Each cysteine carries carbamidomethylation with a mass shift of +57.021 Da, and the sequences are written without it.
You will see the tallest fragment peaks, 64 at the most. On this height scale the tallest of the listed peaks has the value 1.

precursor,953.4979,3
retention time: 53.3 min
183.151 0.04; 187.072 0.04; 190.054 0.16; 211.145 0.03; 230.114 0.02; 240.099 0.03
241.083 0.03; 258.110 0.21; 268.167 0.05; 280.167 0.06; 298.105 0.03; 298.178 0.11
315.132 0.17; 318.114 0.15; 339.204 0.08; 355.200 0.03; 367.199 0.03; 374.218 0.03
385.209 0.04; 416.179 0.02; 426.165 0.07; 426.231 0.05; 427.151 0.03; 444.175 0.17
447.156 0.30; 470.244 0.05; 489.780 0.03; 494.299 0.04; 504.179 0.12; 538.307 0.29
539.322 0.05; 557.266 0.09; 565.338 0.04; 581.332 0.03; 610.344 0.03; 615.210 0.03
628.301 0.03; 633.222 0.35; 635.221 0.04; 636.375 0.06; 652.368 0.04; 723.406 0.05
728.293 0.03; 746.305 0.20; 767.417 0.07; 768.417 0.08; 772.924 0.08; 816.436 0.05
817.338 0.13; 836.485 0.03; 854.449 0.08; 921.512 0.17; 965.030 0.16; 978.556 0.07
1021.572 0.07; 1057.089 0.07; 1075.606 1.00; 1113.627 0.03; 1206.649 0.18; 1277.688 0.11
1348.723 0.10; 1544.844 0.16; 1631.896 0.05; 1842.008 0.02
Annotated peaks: 374.218 y3 | 610.344 y5 | 768.417 y7 | 978.556 y9 | 489.780 y9++ | 1075.606 y10 | 538.307 y10++ | 1206.649 y11 | 1277.688 y12 | 1348.723 y13 | 1544.844 y15 | 772.924 y15++ | 816.436 y16++ | 1842.008 y18 | 921.512 y18++ | 965.030 y19++ | 1021.572 y20++ | 1057.089 y21++ | 1113.627 y22++ | 190.054 b1 | 318.114 b2 | 447.156 b3 | 504.179 b4 | 633.222 b5 | 746.305 b6 | 817.338 b7 | 615.210 b5-H2O | 728.293 b6-H2O | 183.151 int(PI-CO) | 187.072 int(EG) | 211.145 int(PI) | 230.114 int(QE-CO) | 240.099 int(QE-H2O) | 258.110 int(QE) | 268.167 int(PVA) | 280.167 int(ISP-H2O) | 298.178 int(ISP) | 315.132 int(QEG) | 339.204 int(PVAA) | 355.200 int(SPVA) | 385.209 int(SPIS) | 444.175 int(QEGE) | 470.244 int(PVAAM) | 494.299 int(PISPV) | 565.338 int(PISPVA)
Candidate sequences:
* (+42.01)-M(+15.99)QEGELAISPISPVAAMPPLGTHVQAR (0.99)
PTMs: acetylation on the N-terminus and oxidation on M1; Matched intensity: 86%; Cleavages seen: 19 of 26; Organism: Homo sapiens

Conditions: The material is from Homo sapiens. The sample was digested using trypsin. Fragmentation technique: HCD.